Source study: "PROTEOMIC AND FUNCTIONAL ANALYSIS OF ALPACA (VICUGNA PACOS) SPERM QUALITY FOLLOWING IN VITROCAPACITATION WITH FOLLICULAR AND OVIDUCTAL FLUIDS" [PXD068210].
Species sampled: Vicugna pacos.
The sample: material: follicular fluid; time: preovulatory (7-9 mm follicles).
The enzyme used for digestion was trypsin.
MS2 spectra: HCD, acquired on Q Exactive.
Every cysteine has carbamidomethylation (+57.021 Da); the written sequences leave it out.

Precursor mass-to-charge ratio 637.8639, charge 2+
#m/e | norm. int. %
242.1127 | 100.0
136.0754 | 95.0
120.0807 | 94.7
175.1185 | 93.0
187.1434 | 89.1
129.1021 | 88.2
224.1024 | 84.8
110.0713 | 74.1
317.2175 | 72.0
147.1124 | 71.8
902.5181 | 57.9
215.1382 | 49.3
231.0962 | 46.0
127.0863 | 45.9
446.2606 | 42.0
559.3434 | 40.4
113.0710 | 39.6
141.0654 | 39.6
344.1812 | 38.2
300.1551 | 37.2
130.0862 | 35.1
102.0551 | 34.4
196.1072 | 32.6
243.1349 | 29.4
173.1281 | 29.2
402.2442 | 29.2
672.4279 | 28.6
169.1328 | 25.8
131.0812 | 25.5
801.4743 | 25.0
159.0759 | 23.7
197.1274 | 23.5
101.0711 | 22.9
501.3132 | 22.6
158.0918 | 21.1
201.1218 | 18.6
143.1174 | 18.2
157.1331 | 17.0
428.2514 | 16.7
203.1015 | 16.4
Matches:
  GTTLTEILEGLK [0.99]
Modified residues: none
Elemental formula: C56H99N13O20
Calculated monoisotopic mass: 1273.7129 Da
Precursor error: +0.2 ppm
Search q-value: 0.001
Residues whose order the peaks leave open: G1-T2, T3-L4, G10-L11
Ion assignments: 102.0551 (imm(E)); 129.1021 (y1-H2O); 130.0862 (y1-NH3); 131.0812 (a2); 141.0654 (b2-H2O); 147.1124 (y1); 159.0759 (b2); 242.1127 (b3-H2O); 300.1551 (LEG internal); 317.2175 (y3); 344.1812 (LTE internal); 428.2514 (y4-H2O); 446.2606 (y4); 559.3434 (y5); 672.4279 (y6); 801.4743 (y7); 902.5181 (y8)